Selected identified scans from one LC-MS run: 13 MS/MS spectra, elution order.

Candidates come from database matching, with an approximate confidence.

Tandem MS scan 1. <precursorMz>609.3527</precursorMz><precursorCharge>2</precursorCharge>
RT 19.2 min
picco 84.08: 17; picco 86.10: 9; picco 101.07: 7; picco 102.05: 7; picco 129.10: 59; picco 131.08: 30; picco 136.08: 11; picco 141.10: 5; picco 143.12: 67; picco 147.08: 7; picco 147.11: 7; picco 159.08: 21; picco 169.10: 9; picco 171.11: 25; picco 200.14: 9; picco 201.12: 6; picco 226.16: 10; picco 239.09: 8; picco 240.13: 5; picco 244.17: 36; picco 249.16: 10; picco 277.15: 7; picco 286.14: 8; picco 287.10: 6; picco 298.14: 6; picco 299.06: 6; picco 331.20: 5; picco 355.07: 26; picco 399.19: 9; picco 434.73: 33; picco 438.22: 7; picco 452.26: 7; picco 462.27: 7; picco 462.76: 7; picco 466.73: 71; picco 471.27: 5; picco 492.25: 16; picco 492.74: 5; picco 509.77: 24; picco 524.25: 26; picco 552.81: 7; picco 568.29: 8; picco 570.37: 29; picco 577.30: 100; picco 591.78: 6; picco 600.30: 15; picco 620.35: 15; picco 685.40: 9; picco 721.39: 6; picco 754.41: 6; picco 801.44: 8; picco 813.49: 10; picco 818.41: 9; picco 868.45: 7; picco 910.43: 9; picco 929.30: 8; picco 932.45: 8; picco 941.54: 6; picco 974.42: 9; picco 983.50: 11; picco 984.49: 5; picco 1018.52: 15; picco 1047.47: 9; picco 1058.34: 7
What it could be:
- IYQKDPVRAK	90%
Mass error: -1.6 ppm; Matched intensity: 23%; Protein's organism: Mus musculus
Fragment annotation: 147.11: y1+, 570.37: y5+, 685.40: y6+, 813.49: y7+, 941.54: y8+, 471.27: y8++, 552.81: y9++, 277.15: b2+, 129.10: y1-H2O+, 200.14: y2-H2O+, 201.12: y2-NH3+, 462.27: y8-H2O++, 462.76: y8-NH3++, 249.16: a2+, 84.08: immonium K-NH3, 86.10: immonium L/I, 101.07: immonium Q, 136.08: immonium Y

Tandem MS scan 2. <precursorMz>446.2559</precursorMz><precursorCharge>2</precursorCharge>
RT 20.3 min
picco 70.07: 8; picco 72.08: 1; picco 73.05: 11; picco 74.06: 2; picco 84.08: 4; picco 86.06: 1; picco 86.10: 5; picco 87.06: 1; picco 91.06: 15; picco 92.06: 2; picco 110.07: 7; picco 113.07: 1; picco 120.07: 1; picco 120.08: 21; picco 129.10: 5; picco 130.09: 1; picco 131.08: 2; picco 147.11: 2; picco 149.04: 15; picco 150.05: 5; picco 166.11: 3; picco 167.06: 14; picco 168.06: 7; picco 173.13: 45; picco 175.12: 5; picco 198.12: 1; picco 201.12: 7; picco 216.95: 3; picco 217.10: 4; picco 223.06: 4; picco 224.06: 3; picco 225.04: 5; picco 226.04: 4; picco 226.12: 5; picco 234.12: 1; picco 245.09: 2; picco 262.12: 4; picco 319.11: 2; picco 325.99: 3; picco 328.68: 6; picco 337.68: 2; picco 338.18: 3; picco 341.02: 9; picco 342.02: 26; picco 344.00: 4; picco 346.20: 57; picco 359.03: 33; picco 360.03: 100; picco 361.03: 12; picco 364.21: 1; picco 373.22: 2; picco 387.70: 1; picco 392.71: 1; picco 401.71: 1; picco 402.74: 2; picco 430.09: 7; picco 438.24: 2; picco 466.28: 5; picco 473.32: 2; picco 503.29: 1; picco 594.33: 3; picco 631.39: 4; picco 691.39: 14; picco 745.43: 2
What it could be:
- SLPQKYR	99%
Mass error: -0.2 ppm; Matched intensity: 30%
Fragment annotation: 175.12: y1+, 338.18: y2+, 466.28: y3+, 594.33: y4+, 691.39: y5+, 346.20: y5++, 402.74: y6++, 201.12: b2+, 337.68: y5-NH3++, 173.13: a2+, 70.07: immonium P, 84.08: immonium K-NH3, 86.10: immonium L/I

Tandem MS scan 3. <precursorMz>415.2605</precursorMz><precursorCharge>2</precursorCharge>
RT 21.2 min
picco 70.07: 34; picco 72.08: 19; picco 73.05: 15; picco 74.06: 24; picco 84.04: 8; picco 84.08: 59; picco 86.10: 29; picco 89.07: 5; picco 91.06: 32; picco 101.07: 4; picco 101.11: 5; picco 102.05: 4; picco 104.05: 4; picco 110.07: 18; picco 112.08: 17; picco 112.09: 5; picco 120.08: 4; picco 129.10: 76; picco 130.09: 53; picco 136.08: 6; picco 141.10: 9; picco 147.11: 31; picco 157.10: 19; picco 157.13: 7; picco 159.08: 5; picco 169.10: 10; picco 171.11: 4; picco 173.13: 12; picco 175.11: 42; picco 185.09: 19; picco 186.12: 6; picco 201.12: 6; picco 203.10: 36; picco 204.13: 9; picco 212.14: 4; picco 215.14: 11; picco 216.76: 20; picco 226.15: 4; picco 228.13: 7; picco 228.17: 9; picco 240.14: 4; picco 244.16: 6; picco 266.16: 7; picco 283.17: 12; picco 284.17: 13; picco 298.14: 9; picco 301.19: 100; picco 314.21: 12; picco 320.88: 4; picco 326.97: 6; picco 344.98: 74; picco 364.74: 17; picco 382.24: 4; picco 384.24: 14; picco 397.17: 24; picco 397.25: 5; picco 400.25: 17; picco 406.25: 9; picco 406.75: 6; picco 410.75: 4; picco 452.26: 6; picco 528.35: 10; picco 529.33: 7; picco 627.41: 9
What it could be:
- TTVKVPGK	99%
Mass error: -0.5 ppm; Matched intensity: 60%
Fragment annotation: 147.11: y1+, 204.13: y2+, 301.19: y3+, 400.25: y4+, 528.35: y5+, 627.41: y6+, 314.21: y6++, 364.74: y7++, 203.10: b2+, 529.33: b5+, 129.10: y1-H2O+, 130.09: y1-NH3+, 186.12: y2-H2O+, 283.17: y3-H2O+, 382.24: y4-H2O+, 185.09: b2-H2O+, 74.06: a1+, 175.11: a2+, 406.25: precursor-H2O++, 406.75: precursor-NH3++, 173.13: internal-TV-CO, 201.12: internal-TV, 228.17: internal-VK, 70.07: immonium P, 72.08: immonium V, 84.08: immonium K-NH3, 101.11: immonium K

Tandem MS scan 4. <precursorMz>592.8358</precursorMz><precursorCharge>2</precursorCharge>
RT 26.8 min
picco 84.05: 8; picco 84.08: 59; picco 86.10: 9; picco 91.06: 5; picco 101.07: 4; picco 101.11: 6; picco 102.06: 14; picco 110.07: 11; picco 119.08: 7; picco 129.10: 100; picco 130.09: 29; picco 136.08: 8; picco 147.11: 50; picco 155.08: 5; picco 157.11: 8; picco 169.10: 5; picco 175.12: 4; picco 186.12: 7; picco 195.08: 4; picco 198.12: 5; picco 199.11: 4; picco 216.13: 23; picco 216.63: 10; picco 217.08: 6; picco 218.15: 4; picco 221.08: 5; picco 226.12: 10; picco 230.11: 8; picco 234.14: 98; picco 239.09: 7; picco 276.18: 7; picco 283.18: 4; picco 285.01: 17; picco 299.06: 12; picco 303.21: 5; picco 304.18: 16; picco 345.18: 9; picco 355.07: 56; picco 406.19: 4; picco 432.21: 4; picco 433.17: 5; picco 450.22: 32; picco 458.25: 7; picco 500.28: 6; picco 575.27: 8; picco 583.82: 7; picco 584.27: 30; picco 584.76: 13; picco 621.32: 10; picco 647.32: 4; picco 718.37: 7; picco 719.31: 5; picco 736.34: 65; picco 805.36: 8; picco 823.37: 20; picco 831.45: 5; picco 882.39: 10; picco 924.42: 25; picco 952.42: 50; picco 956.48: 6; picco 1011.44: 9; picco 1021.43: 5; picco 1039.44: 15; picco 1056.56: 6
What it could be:
- KGPALAIQSGDK	90%
Mass error: +0.8 ppm; Matched intensity: 31%
Fragment annotation: 147.11: y1+, 406.19: y4+, 718.37: y7+, 831.45: y8+, 500.28: y10++, 1056.56: y11+, 186.12: b2+, 283.18: b3+, 129.10: y1-H2O+, 130.09: y1-NH3+, 169.10: b2-NH3+, 101.11: a1+, 583.82: precursor-H2O++, 84.05: immonium Q-NH3, 84.08: immonium K-NH3, 86.10: immonium L/I, 101.07: immonium Q
Apparently also in the isolation window: RFPGYDSESK/2 at m/z 593.28, with 234.14: y2+, 304.18: b2+, 450.22: y4+, 458.25: b4+, 736.34: b6+, 823.37: b7+, 882.39: y8+, 952.42: b8+, 1039.44: b9+

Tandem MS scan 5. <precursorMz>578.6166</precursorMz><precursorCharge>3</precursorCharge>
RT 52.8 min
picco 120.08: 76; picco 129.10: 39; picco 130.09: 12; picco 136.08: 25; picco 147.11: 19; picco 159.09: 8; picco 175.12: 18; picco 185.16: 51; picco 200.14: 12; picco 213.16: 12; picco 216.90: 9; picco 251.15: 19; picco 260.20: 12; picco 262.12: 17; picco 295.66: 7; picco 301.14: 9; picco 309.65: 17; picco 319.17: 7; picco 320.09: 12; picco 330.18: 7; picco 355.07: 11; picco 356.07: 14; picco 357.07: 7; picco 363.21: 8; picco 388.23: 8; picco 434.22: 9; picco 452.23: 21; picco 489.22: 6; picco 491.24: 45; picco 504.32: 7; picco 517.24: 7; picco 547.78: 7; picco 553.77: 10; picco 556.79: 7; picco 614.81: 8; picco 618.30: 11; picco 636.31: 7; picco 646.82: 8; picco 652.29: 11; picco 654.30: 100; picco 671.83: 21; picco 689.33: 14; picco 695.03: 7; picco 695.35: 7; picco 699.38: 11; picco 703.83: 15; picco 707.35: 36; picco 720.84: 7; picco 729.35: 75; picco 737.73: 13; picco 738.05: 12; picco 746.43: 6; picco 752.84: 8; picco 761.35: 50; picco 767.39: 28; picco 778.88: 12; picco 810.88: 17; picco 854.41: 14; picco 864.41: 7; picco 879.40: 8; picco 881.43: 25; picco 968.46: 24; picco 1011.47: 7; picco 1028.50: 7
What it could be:
- LVDNWARDAM[+15.9949]NLSGR	99%
Mass error: -2.0 ppm; Matched intensity: 29%; Protein's organism: Mus musculus
Fragment annotation: 175.12: y1+, 319.17: y3+, 879.40: y8+, 553.77: y10++, 646.82: y11++, 703.83: y12++, 761.35: y13++, 810.88: y14++, 213.16: b2+, 614.81: y11-CH4SO++, 671.83: y12-CH4SO++, 729.35: y13-CH4SO++, 752.84: y13-NH3++, 778.88: y14-CH4SO++, 185.16: a2+, 159.09: immonium W

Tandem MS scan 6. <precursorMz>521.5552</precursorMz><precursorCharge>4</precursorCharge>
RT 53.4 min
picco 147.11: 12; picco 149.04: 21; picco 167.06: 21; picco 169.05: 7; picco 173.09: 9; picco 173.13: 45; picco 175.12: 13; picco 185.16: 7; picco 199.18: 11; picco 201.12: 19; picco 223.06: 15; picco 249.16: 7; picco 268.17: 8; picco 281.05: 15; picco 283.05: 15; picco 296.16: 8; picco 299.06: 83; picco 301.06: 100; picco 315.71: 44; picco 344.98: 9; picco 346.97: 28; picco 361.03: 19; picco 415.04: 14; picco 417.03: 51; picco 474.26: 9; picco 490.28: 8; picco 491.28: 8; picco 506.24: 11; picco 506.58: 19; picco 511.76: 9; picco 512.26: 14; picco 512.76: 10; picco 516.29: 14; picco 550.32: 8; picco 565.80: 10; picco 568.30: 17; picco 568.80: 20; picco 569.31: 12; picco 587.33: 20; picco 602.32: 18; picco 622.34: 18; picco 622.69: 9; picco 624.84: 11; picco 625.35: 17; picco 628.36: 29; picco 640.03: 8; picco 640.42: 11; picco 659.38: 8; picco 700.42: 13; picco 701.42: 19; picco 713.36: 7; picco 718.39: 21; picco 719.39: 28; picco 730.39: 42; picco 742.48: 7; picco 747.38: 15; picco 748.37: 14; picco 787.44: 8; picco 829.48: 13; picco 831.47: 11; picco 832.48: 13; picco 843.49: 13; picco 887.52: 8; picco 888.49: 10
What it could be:
- SIARVLTVINQTQKENLR	90%
Mass error: +0.4 ppm; Matched intensity: 16%; Protein's organism: Mus musculus
Fragment annotation: 175.12: y1+, 659.38: y5+, 787.44: y6+, 888.49: y7+, 565.80: y9++, 622.34: y10++, 628.36: y16+++, 201.12: b2+, 640.42: b6+, 832.48: b15-H2O++, 173.13: a2+

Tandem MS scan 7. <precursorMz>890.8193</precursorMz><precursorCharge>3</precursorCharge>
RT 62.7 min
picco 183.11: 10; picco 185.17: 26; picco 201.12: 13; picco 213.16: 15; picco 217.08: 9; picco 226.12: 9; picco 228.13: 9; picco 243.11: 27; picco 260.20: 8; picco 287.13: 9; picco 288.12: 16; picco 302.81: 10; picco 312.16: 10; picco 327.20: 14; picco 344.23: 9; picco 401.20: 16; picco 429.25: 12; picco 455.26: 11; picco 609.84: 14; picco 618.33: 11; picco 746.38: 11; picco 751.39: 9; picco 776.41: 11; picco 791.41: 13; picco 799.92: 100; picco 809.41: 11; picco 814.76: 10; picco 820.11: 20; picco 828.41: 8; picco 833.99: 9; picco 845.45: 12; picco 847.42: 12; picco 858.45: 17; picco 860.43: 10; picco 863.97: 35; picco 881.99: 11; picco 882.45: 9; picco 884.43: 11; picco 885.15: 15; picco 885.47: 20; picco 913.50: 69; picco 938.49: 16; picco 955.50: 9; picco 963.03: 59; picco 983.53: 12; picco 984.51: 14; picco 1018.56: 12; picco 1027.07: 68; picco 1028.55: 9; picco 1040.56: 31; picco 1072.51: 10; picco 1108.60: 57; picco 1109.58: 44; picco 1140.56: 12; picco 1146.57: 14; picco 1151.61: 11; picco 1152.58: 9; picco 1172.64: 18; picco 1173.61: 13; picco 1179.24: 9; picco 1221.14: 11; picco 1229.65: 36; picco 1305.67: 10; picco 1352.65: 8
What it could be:
- VINQYQVVKPPADRTAYLLYYR	90%
Mass error: +1.2 ppm; Matched intensity: 56%; Protein's organism: Mus musculus
Fragment annotation: 609.84: y9++, 751.39: y12++, 799.92: y13++, 863.97: y14++, 913.50: y15++, 963.03: y16++, 1027.07: y17++, 1108.60: y18++, 1172.64: y19++, 1229.65: y20++, 213.16: b2+, 327.20: b3+, 455.26: b4+, 618.33: b5+, 746.38: b6+, 845.45: b7+, 791.41: y13-NH3++, 1018.56: y17-NH3++, 1221.14: y20-NH3++, 881.99: b16-H2O++, 185.17: a2+, 885.15: precursor-NH3+++, 228.13: internal-IN, 243.11: internal-NQ

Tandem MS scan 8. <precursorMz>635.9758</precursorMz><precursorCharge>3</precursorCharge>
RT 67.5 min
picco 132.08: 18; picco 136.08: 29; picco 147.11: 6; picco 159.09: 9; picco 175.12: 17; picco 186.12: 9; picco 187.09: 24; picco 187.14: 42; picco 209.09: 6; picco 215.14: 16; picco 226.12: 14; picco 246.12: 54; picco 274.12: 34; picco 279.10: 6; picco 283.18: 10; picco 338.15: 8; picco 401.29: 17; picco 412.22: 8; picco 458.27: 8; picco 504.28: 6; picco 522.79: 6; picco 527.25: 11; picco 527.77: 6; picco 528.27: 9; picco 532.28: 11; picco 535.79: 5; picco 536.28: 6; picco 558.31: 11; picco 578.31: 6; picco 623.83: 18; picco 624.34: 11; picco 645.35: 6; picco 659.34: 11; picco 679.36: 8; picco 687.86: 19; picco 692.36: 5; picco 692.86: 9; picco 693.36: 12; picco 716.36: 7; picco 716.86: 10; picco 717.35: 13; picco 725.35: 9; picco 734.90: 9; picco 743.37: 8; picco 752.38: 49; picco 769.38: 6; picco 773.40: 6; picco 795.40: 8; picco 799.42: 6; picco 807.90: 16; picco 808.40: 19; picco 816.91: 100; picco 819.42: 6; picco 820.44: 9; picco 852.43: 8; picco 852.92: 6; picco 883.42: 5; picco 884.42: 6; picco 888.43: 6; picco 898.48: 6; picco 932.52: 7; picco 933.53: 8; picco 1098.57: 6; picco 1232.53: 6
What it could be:
- SWEEQMAEVGRSDLIR	99%
Mass error: +0.3 ppm; Matched intensity: 46%; Protein's organism: Mus musculus
Fragment annotation: 175.12: y1+, 401.29: y3+, 458.27: y8++, 522.79: y9++, 558.31: y10++, 623.83: y11++, 687.86: y12++, 752.38: y13++, 816.91: y14++, 274.12: b2+, 679.36: y12-NH3++, 743.37: y13-H2O++, 807.90: y14-H2O++, 808.40: y14-NH3++, 246.12: a2+, 159.09: immonium W

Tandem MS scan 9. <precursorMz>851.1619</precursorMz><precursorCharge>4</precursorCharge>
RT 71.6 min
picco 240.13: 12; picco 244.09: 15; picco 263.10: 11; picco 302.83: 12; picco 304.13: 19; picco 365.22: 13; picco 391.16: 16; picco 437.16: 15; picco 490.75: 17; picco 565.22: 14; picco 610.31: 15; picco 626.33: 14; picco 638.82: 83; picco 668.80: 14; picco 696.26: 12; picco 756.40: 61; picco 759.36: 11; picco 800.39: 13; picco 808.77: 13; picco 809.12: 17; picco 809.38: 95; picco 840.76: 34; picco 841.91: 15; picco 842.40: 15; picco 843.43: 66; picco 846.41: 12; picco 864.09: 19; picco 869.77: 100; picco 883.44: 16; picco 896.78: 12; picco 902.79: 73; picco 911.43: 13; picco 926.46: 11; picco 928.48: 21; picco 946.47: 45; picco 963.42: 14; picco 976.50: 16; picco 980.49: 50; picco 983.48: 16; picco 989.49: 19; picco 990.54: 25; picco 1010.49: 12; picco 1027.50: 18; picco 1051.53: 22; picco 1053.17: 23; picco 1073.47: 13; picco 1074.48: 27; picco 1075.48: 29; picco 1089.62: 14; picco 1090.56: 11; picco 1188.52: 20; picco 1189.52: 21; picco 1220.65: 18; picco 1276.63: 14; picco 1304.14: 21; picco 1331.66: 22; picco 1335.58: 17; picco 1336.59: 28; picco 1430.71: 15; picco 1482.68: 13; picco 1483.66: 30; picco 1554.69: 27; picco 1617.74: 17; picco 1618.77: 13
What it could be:
- SSFDQMVSGTSFQRLIPEDGPAAHSPEQVQR	90%
Mass error: +2.3 ppm; Matched intensity: 56%; Protein's organism: Mus musculus
Fragment annotation: 756.40: y6+, 843.43: y7+, 980.49: y8+, 490.75: y8++, 1051.53: y9+, 610.31: y11++, 1276.63: y12+, 638.82: y12++, 1617.74: y15+, 809.38: y15++, 840.76: y23+++, 1304.14: y24++, 869.77: y24+++, 902.79: y25+++, 946.47: y26+++, 1027.50: y28+++, 437.16: b4+, 565.22: b5+, 696.26: b6+, 800.39: y15-H2O++, 304.13: b3-H2O+, 240.13: internal-PAA, 244.09: internal-DQ, 263.10: internal-FD, 391.16: internal-FDQ

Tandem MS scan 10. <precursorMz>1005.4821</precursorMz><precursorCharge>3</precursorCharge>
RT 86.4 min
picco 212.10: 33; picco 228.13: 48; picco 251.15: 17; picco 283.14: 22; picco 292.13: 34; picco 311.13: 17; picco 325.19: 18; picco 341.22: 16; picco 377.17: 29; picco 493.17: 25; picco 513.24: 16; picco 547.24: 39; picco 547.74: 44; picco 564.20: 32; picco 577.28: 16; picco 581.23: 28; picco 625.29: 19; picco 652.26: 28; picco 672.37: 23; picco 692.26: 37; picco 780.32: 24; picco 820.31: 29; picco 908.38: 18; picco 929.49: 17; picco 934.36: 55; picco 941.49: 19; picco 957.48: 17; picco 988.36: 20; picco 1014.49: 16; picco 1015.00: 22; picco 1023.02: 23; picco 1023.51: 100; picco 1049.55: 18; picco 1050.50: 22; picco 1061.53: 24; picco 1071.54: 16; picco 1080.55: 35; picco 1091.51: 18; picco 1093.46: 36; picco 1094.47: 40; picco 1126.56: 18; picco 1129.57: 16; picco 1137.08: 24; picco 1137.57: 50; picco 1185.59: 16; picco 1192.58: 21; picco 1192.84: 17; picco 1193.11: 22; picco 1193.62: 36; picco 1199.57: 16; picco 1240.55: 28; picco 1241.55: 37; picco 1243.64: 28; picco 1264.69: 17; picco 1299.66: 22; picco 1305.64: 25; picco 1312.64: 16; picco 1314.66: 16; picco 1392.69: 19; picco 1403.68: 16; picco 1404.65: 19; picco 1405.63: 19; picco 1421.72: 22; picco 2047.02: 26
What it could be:
- IHIGNYEIDAWYFSPFPEDYGKQPK	90%
Mass error: -1.4 ppm; Matched intensity: 7%; Protein's organism: Mus musculus
Fragment annotation: 1061.53: y9+, 1305.64: y11+, 1392.69: y12+, 251.15: b2+, 1126.56: b10+, 1312.64: b11+

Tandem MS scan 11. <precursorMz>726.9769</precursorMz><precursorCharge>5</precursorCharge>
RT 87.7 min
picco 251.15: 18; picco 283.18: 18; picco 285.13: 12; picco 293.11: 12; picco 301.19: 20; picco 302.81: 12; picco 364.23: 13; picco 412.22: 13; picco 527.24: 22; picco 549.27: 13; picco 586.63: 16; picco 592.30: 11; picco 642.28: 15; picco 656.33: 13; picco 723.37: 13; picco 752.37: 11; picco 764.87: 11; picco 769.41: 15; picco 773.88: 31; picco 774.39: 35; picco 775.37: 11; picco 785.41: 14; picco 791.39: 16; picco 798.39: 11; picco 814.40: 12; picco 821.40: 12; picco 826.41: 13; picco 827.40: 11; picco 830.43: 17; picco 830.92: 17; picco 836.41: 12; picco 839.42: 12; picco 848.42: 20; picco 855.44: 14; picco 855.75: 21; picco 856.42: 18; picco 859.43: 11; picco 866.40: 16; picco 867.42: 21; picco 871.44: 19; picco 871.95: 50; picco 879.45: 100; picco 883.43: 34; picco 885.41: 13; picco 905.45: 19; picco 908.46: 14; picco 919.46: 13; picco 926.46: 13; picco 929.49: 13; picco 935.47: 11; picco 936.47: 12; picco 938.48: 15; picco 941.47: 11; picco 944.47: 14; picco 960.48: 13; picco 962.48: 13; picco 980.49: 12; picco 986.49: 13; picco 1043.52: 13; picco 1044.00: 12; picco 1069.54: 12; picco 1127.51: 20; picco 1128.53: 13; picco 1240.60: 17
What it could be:
- HFGTILNYLRDDTITLPQSRQEIQELMAEAK	90%
Mass error: -0.8 ppm; Matched intensity: 27%; Protein's organism: Mus musculus
Fragment annotation: 549.27: y5+, 791.39: y7+, 919.46: y8+, 830.92: y14++, 879.45: y15++, 586.63: y15+++, 285.13: b2+, 773.88: b13++, 830.43: b14++, 764.87: b13-H2O++, 871.95: b15-H2O++

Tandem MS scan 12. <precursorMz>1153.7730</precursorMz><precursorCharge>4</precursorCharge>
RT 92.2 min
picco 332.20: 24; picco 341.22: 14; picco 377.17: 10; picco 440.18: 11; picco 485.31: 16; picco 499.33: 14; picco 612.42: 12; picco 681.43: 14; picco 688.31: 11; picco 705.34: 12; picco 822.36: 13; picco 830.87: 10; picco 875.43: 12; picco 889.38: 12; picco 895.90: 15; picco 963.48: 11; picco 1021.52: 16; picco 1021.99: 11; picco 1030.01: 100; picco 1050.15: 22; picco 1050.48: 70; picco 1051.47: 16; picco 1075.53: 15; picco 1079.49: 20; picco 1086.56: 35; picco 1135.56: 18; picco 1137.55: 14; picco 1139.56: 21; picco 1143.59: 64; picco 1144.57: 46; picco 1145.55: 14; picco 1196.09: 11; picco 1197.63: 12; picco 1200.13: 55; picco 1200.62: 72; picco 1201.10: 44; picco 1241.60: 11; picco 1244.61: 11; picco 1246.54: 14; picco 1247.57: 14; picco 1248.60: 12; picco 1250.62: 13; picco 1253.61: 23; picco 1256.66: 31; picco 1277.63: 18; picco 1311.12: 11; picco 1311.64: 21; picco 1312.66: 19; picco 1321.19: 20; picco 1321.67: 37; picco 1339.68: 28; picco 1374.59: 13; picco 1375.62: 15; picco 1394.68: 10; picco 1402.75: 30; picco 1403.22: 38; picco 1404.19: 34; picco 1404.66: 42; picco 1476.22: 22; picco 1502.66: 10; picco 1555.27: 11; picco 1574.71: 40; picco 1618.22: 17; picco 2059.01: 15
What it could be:
- AFLATDWNDDDLSPEDWDDLEEQAAHYHDDDELILPVKR	90%
Mass error: +0.1 ppm; Matched intensity: 23%; Protein's organism: Mus musculus
Fragment annotation: 499.33: y4+, 612.42: y5+, 1139.56: y19++, 1196.09: y20++, 1253.61: y21++, 1311.12: y22++, 1404.19: y23++, 1574.71: y26++, 1050.15: y26+++, 1618.22: y27++, 332.20: b3+, 1244.61: y21-H2O++, 1050.48: y26+++ isotope, 1311.64: y22++ isotope

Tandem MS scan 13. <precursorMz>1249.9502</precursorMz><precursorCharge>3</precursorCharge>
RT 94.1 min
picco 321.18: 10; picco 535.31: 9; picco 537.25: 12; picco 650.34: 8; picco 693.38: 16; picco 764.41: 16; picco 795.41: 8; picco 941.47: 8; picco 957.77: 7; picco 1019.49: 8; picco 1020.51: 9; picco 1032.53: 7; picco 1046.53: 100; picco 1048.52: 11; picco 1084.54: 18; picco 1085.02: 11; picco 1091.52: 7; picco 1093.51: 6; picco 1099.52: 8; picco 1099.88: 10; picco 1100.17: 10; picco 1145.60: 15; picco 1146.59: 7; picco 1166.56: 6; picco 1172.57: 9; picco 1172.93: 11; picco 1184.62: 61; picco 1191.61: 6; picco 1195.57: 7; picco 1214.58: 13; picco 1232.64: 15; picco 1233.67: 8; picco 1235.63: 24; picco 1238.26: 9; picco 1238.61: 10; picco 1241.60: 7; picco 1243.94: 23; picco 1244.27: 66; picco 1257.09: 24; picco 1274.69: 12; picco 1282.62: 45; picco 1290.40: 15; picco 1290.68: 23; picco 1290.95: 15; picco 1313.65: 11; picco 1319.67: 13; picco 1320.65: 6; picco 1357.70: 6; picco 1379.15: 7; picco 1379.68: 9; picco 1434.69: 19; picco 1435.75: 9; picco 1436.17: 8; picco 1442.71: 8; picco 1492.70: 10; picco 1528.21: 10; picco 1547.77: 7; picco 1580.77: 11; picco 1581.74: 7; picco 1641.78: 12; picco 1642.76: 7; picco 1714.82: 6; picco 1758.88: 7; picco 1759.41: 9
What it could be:
- AAREALLSSAVDHGSDEARFWQDLMNIAGTTLSSK	90%
Mass error: -0.9 ppm; Matched intensity: 34%; Protein's organism: Mus musculus
Fragment annotation: 321.18: y3+, 535.31: y5+, 693.38: y7+, 764.41: y8+, 1084.54: y19++, 1282.62: y23++, 1184.62: b12+, 1580.77: b16+, 1257.09: b23++, 1379.15: b25++, 1436.17: b26++, 1243.94: precursor-H2O+++, 1244.27: precursor-NH3+++

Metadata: The sample analysed here came from Mus musculus. The peptides come from proteins digested with trypsin. Fragmentation: HCD; instrument: Q Exactive HF-X.